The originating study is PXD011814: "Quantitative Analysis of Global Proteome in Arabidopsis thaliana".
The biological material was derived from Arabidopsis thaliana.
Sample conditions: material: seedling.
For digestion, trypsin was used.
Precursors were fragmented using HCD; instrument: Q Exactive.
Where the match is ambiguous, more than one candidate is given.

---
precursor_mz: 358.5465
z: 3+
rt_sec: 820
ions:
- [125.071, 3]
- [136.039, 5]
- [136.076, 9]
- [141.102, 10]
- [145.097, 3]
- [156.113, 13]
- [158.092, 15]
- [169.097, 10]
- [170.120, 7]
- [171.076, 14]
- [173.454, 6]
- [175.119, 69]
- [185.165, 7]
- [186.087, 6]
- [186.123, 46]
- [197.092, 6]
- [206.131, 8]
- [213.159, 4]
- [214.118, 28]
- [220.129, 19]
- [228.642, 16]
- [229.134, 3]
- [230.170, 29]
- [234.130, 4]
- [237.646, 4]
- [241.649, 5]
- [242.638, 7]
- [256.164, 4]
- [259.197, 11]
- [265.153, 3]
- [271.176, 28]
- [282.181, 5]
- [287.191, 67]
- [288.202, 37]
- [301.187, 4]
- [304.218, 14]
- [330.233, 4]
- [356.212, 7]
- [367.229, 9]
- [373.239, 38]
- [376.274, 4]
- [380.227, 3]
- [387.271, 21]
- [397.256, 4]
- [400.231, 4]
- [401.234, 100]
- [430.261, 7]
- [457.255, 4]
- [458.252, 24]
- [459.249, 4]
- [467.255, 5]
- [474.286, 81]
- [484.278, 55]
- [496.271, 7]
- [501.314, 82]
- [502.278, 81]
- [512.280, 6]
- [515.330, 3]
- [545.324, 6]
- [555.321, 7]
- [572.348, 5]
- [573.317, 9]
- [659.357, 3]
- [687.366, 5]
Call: [+229.1629]-GNTANVIR
P(correct): 0.99
PTMs: a TMT 6/10/11-plex tag on the N-terminus; Monoisotopic mass: 1072.6192 Da; Cleavages seen: 7 of 7; Neutral mass: 1072.618 Da
What each peak is: {"401.234": "b2", "501.314": "y4", "502.278": "b3", "474.286": "a3", "175.119": "y1", "287.191": "b1", "186.123": "int NV-CO", "373.239": "a2", "288.202": "y2", "230.170": "whole tag", "271.176": "y2-NH3", "214.118": "int NV", "387.271": "y3", "158.092": "y1-NH3", "259.197": "a1", "573.317": "b4", "185.165": "int VI-CO", "555.321": "y5-NH3", "545.324": "a4", "186.087": "int AN", "572.348": "y5", "687.366": "b5", "213.159": "int VI"}